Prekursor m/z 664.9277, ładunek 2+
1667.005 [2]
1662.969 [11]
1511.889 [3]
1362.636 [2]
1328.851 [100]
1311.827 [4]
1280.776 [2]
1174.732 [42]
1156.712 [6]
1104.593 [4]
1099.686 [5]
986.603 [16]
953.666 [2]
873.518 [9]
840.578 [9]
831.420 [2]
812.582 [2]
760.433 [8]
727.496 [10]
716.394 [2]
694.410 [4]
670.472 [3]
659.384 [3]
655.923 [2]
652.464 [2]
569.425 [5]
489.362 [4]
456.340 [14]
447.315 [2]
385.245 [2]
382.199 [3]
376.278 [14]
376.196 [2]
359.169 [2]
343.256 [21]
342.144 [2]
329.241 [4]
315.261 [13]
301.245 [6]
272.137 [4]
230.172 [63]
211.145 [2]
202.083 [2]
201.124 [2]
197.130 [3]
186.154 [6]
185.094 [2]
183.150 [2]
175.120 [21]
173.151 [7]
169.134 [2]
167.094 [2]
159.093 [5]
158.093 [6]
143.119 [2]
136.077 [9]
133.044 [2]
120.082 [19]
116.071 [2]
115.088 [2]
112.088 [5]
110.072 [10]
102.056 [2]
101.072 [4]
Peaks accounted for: 1328.851 precursor, 230.172 intact tag, 343.256 b1, 175.120 y1, 986.603 y9, 456.340 b2, 315.261 a1, 727.496 b5, 840.578 b6, 873.518 y8, 760.433 y7, 158.093 y1-NH3, 569.425 b3, 112.088 R-NH3 immonium, 272.137 y2-NH3, 659.384 y6, 670.472 b4, 655.923 precursor-H2O²⁺, 953.666 b7, 359.169 y3-NH3, 812.582 a6, 385.245 int(LITG), 652.464 b4-H2O, 376.196 y3
Peptide: [TMT6plex]-ILITGLLSNR, probability 0.99
Modifications: a TMT 6/10/11-plex tag on the N-terminus
Formula: C57[13C]4H110N15[15N]O16
Calculated mass: 1327.8390 Da
Cleavages seen: 8 of 9
Observed mass: 1327.841 Da
Order not fixed by the main ion series: S8-N9

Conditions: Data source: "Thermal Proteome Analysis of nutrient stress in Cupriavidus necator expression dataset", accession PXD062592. In terms of species, the sample is from Cupriavidus necator H16. Recorded for this sample: strain: H16; material: cells. The proteins underwent trypsin digestion. Source instrument: Q Exactive. Charge deconvolution was applied to those fragments whose charge was readable.